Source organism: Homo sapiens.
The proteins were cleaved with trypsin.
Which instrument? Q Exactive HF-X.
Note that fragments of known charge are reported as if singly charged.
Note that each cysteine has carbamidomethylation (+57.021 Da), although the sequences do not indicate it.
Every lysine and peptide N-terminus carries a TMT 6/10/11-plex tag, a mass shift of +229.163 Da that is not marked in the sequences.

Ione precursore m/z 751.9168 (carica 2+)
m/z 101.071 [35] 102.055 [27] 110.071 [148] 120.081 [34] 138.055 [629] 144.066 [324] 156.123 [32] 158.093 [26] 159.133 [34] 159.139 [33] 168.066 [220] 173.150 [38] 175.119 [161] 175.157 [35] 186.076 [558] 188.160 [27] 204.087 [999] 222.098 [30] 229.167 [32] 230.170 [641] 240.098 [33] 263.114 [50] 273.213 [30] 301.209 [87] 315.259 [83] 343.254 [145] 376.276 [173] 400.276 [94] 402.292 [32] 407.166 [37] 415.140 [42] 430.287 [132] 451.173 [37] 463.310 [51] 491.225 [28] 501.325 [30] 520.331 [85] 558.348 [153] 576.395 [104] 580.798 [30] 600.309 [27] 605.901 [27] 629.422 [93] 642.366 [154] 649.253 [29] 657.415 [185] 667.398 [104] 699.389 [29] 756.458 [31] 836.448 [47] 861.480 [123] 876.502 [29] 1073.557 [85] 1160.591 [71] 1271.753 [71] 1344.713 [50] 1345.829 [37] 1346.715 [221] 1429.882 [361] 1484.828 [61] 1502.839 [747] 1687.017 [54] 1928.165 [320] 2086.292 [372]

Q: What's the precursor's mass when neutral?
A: 1501.819 Da, where the mass equals 2 times (m/z − 1.00728).

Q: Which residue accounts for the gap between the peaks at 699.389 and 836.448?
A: Measured gap 137.059 versus residue mass 137.059: a match to histidine (H).

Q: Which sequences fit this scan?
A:
1. LSPDGHFGSK (90%)

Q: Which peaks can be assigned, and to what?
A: Imm-H at 110.07 | Imm-F at 120.08 | whole tag at 230.17 | a1 at 315.26 | b1 at 343.25 | y1 at 376.28 | a2 at 402.29 | b2 at 430.29 | y2 at 463.31 | y3 at 520.33 | y9^2 at 580.80 | b4 at 642.37 | y4 at 667.40 | b5 at 699.39 | b6 at 836.45 | y6 at 861.48 | y8 at 1073.56 | y9 at 1160.59 | precursor at 1502.84

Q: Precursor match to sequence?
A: The calculated m/z comes out at 751.9220, for an error of -6.9 ppm.

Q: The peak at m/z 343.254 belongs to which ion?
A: For m/z 343.254, the assignment is b1: the first residue (L), charge 1+.

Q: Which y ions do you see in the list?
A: y1, y2, y3, y4, y6, y8 and y9.

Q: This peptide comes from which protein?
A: Nuclear protein localization protein 4 homolog (NPLOC4, Q8TAT6), residues 357 to 366.